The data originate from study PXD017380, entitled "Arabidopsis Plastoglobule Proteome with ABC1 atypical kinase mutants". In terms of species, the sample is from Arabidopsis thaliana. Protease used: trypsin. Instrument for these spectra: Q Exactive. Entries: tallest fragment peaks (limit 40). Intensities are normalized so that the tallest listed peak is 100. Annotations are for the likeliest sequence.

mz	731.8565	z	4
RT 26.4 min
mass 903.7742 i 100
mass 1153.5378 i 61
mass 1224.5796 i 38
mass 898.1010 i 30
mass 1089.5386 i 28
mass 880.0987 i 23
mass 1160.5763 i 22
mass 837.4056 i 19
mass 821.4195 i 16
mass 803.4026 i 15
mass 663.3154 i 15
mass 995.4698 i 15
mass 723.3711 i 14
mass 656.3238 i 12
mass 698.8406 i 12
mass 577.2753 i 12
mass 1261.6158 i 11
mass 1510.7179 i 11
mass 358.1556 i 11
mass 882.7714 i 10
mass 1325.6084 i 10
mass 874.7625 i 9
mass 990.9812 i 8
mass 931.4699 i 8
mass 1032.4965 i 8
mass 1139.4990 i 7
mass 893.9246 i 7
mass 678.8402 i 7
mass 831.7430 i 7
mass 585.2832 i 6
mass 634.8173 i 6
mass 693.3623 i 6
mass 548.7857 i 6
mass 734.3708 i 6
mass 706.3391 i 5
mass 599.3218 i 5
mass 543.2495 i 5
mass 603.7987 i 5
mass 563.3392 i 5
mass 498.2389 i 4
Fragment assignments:
| m/z | ion |
|---|---|
| 563.3392 | y4 |
| 821.4195 | y6 |
| 995.4698 | y7 |
| 498.2389 | y7(2+) |
| 1153.5378 | y9 |
| 577.2753 | y9(2+) |
| 1224.5796 | y10 |
| 1325.6084 | y11 |
| 663.3154 | y11(2+) |
| 698.8406 | y12(2+) |
| 1510.7179 | y13 |
| 893.9246 | y15(2+) |
| 990.9812 | y17(2+) |
| 803.4026 | y21(3+) |
| 880.0987 | y23(3+) |
| 903.7742 | y24(3+) |
| 931.4699 | y7-CH4SO |
| 1089.5386 | y9-CH4SO |
| 1160.5763 | y10-CH4SO |
| 603.7987 | y10-H2O(2+) |
| 358.1556 | internal GHY |
Candidates:
1. SQAETGEIKGHYLNATAGTC[Propionamide]EEM[Oxidation]IKR | toss-up, 45%
2. SQAETGEIKGHYLNATAGTC[Propionamide]EEM[Oxidation]LKR | toss-up, 45%
I/L variants: identical fragment masses.
Measured neutral mass: 2923.397 Da